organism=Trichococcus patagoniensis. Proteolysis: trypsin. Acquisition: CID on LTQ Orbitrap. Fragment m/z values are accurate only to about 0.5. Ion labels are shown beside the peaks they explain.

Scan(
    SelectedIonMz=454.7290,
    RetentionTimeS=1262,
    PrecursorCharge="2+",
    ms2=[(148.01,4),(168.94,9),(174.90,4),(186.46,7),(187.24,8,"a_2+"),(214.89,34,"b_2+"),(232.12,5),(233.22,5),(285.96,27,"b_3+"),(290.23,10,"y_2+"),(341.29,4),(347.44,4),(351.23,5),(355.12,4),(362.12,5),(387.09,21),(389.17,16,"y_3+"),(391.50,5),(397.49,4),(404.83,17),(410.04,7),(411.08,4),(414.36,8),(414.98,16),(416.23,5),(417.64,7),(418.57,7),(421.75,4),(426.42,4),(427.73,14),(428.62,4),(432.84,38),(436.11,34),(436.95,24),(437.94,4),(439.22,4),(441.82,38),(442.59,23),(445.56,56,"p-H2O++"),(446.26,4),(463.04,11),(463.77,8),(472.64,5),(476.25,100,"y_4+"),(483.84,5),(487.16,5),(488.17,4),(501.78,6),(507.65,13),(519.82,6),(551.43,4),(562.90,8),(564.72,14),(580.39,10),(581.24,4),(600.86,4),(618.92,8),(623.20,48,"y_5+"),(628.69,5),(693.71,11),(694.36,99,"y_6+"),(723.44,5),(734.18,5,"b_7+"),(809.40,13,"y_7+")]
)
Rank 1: VDAFSVDR (confidence 99%)
Modified residues: none
Error: +3.8 ppm
Matched intensity: 46%
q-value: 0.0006
Protein match: Amino acid ABC transporter substrate-binding protein (PAAT family) (C8U37_11425, A0A2T5IHG3)
Protein positions: 208-215
Protein's organism: Trichococcus patagoniensis
Neutral mass: 907.443 Da